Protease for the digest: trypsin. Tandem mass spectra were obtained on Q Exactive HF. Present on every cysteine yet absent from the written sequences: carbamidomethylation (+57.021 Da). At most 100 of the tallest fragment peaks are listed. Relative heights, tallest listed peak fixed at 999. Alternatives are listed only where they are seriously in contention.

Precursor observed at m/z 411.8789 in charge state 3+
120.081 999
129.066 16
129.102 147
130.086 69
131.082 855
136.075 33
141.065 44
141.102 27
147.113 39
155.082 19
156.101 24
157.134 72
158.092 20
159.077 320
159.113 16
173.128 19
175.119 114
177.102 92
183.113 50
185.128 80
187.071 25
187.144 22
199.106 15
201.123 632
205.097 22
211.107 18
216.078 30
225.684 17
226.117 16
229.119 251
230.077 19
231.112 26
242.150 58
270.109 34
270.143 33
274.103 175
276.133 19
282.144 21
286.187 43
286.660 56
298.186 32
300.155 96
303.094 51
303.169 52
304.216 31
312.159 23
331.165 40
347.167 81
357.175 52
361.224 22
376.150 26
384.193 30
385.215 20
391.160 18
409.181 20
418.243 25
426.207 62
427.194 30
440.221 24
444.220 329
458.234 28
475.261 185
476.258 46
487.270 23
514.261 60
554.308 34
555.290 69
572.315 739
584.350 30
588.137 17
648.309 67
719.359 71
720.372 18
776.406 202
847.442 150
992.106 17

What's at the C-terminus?
Lysine, i.e. K.

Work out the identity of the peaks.
147.113 y1 | 418.243 y3 | 475.261 y4 | 572.315 y5 | 286.660 y5++ | 776.406 y7 | 847.442 y8 | 159.077 b2 | 274.103 b3 | 129.102 y1-H2O | 130.086 y1-NH3 | 286.187 y2-NH3 | 458.234 y4-NH3 | 554.308 y5-H2O | 555.290 y5-NH3 | 141.065 b2-H2O | 131.082 a2 | 129.066 int(AG) | 155.082 int(PG) | 157.134 int(LA-CO) | 177.102 int(GF-CO) | 185.128 int(LA) | 187.071 int(AD) | 201.123 int(DL-CO) | 205.097 int(GF) | 229.119 int(DL) | 242.150 int(LAG) | 270.109 int(PGD) | 276.133 int(AGF) | 300.155 int(ADL) | 357.175 int(DLAG) | 426.207 int(PGDR) | 120.081 imm F

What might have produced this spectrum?
SADLAGFPGDRK
Estimated probability: 99%
Lower-ranked matches: nothing close

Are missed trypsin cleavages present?
1, after R11.

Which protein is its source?
Uncharacterized protein (KXV57_008776, A0A8H4HK76), residues 477 to 488.